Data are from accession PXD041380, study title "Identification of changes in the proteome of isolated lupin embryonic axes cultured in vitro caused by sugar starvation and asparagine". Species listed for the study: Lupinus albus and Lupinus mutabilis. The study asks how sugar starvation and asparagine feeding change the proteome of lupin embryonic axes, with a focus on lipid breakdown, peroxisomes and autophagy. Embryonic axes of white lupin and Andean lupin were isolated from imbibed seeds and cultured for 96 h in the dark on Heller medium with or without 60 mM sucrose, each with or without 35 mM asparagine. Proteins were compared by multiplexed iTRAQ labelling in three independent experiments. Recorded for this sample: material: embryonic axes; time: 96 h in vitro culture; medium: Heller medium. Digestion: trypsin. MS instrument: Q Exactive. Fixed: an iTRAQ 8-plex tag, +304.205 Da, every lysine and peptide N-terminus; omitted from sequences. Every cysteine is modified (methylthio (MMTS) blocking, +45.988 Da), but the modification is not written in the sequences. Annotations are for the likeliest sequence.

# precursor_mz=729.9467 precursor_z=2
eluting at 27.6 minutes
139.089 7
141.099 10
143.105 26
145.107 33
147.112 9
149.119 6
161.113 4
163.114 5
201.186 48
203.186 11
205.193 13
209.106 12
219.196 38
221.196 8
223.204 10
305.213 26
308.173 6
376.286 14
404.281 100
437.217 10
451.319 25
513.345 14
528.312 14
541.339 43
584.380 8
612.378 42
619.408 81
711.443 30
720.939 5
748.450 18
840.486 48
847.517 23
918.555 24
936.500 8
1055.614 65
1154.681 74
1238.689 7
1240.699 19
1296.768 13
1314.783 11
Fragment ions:
- 451.32: y1
- 619.41: y3
- 748.45: y4
- 847.52: y5
- 918.56: y6
- 1055.61: y7
- 528.31: y7^2
- 404.28: b1
- 541.34: b2
- 612.38: b3
- 711.44: b4
- 840.49: b5
- 376.29: a1
- 513.35: a2
- 584.38: a3
- 720.94: precursor-18^2
- 308.17: internal HAV
- 437.22: internal HAVE
- 305.21: cleaved tag
Best match: VHAVEPAK, probability 99%
PTMs: only the fixed ones | Chemical formula: C52[13C]14H111N17[15N]2O17 | Explained intensity: 62% | Backbone bonds with an ion: 6 of 7 | Measured neutral mass: 1457.879 Da